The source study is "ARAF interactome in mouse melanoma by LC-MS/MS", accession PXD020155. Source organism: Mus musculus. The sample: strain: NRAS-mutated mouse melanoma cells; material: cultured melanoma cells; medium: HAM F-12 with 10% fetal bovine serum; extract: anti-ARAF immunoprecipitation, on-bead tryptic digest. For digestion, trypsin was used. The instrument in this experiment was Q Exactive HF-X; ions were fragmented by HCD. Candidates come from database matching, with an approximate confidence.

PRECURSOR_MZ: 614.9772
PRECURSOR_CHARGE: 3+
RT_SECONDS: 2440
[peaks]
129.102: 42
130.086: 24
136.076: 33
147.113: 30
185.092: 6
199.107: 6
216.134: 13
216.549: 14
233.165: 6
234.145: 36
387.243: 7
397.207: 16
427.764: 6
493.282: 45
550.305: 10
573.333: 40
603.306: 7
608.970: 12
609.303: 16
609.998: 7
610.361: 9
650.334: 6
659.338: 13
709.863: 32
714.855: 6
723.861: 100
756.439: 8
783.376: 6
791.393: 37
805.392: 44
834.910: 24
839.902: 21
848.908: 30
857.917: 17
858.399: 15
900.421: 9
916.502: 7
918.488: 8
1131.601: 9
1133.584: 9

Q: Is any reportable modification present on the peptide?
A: None to report.

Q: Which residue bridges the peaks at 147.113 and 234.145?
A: Spacing 87.032 -> serine (S), residue mass 87.032.

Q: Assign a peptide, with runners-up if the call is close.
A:
1. FLRSIRPDNMSEYSK (prob. 99%)

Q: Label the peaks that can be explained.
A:
y1-H2O: 129.102
y1-NH3: 130.086
imm Y: 136.076
y1: 147.113
y3++: 199.107
y2-H2O: 216.134
a2: 233.165
y2: 234.145
b6++: 387.243
y3: 397.207
b8++: 493.282
b9++: 550.305
prec-H2O+++: 608.970
prec-NH3+++: 609.303
b11-H2O++: 650.334
b11++: 659.338
b12-H2O++: 714.855
b12++: 723.861
y13-NH3++: 783.376
b13++: 805.392
b14-H2O++: 839.902
b14++: 848.908

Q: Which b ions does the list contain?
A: b6, b8, b9, b11, b12, b13 and b14.

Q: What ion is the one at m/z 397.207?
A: The ion y3 accounts for m/z 397.207: the last 3 residues (YSK), charge 1+.

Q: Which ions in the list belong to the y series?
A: y1, y2 and y3.